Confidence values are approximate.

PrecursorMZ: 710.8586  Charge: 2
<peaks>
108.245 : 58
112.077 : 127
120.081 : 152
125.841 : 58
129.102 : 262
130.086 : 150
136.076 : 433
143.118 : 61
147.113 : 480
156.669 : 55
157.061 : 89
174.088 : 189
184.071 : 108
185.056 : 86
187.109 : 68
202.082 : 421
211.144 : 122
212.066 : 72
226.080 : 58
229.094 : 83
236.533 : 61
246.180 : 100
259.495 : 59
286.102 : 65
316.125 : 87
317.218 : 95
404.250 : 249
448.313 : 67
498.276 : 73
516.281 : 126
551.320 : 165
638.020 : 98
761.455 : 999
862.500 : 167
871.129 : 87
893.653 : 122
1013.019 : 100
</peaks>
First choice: NSNNETPLFSAVK
Chance of being right: 0.99
Molecular formula: C61H97N17O22
Monoisotopic mass: 1419.6994 Da
Mass error: +2.3 ppm
Bonds covered: 9 of 12
Residues the ladder does not order: N1-S2, N4-E5, P7-L8
Ions assigned: 147.113 y_1, 246.180 y_2, 317.218 y_3, 404.250 y_4, 551.320 y_5, 761.455 y_7, 862.500 y_8, 202.082 b_2, 316.125 b_3, 129.102 y_1-H2O, 130.086 y_1-NH3, 184.071 b_2-H2O, 185.056 b_2-NH3, 174.088 a_2, 211.144 int. PL, 229.094 int. NN, 516.281 int. PLFSA, 120.081 Imm-F

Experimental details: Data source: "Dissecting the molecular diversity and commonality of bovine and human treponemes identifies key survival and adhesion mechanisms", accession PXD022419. Conditions of this sample: organism: Treponema pedis; material: cell pellet. Peptides were produced with trypsin as the protease. The measurements were made on Q Exactive.